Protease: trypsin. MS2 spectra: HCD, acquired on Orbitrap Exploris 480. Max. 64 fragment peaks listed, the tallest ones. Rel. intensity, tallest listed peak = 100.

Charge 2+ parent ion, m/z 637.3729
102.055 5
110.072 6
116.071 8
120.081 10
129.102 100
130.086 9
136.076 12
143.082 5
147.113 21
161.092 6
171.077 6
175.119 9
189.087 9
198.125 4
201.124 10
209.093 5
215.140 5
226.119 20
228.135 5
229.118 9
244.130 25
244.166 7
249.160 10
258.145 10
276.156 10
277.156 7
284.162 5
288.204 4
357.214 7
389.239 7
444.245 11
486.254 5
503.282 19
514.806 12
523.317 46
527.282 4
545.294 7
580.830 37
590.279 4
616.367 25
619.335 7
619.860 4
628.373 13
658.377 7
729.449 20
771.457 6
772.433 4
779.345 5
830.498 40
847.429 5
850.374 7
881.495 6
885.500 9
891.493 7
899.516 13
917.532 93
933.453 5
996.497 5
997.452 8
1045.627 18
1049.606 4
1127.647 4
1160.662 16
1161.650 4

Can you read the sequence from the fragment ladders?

The neutral mass calculated from the precursor m/z 637.3729 and charge 2+ is 1272.731 Da.

The y ladder begins at 19.018 (water plus a proton) and is read from the C-terminus:
y1 147.113: +128.095 = K
y2 276.156: +129.043 = E
y3 389.239: +113.083 = L/I
y4 503.282: +114.043 = N
y5 616.367: +113.085 = L/I
y6 729.449: +113.082 = L/I
y7 830.498: +101.049 = T
y8 917.532: +87.034 = S
y9 1045.627: +128.095 = K
y10 1160.662: +115.035 = D
Going from the last y ion to the whole peptide (MH+): 113.08 = L/I

b series (read from the N-terminus; start 1.007, a proton):
b2 229.118: +228.111 = a gap that could be D + L/I, or E + V, or M + P
b3 357.214: +128.096 = K
b4 444.245: +87.031 = S
b5 545.294: +101.049 = T
b6 658.377: +113.083 = L/I
b7 771.457: +113.080 = L/I
b8 885.500: +114.043 = N
The whole peptide (MH+ - H2O) lies 370.23 above the last b ion, matching a gap (residues unknown)

Sequence matched: IDKSTIINLEK (theoretical mass 1272.729 Da). The ladders do not distinguish L from I.

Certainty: 0.99
Matched peaks:
129.102: y1-H2O
917.532: y8
523.317: y9++
830.498: y7
580.830: y10++
616.367: y5
244.130: int(DK)
147.113: y1
729.449: y6
503.282: y4
1045.627: y9
1160.662: y10
628.373: p-H2O++
899.516: y8-H2O
514.806: y9-NH3++
444.245: b4
258.145: y2-H2O
276.156: y2
201.124: a2
130.086: y1-NH3
229.118: b2
189.087: int(ST)
885.500: b8
658.377: b6
357.214: b3
545.294: b5
389.239: y3
161.092: int(ST-CO)
171.077: int(ST-H2O)
771.457: b7
228.135: int(IN)
486.254: y4-NH3
102.055: imm E
215.140: int(TI)
527.282: b5-H2O